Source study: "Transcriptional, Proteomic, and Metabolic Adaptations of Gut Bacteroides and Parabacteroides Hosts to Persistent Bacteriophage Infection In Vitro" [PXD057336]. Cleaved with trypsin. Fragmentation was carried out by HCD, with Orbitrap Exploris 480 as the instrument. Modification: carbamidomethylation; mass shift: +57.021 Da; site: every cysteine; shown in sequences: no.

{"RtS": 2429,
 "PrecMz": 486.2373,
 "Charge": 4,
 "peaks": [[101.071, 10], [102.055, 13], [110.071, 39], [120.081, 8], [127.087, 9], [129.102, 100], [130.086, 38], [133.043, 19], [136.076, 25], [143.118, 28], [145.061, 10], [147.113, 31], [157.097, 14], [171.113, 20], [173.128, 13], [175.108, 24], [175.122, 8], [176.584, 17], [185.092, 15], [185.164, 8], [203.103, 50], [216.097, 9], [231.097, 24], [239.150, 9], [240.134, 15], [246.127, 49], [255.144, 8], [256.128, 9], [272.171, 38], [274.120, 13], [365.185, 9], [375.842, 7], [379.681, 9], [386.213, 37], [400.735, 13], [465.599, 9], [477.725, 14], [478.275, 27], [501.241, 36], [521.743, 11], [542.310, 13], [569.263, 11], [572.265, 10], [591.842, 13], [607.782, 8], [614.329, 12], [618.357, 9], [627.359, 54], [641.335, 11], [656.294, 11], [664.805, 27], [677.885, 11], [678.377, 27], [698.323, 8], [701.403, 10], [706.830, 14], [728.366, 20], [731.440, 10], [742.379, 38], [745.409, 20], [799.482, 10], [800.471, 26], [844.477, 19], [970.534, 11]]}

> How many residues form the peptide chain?
16 residues.

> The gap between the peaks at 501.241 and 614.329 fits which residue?
A difference of 113.088 is observed; it matches leucine or isoleucine (L/I), residue mass 113.084.

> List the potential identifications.
1. CIQKPYDHTANLDNPR: 99%

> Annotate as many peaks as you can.
101.071 imm(Q); 110.071 imm(H); 133.043 a1; 136.076 imm(Y); 246.127 a2; 255.144 y2-NH3; 272.171 y2; 274.120 b2; 386.213 y3; 501.241 y4; 521.743 b8^2+; 572.265 b9^2+; 607.782 b10^2+; 614.329 y5; 656.294 b11-NH3^2+; 664.805 b11^2+; 698.323 y12-NH3^2+; 706.830 y12^2+; 728.366 y6

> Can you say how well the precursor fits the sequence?
Computed m/z 486.2364, giving +2.0 ppm error.

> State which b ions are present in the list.
b2, b8, b9, b10 and b11.

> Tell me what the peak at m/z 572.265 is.
m/z 572.265 = b9^2+; the first 9 residues (CIQKPYDHT), charge 2+.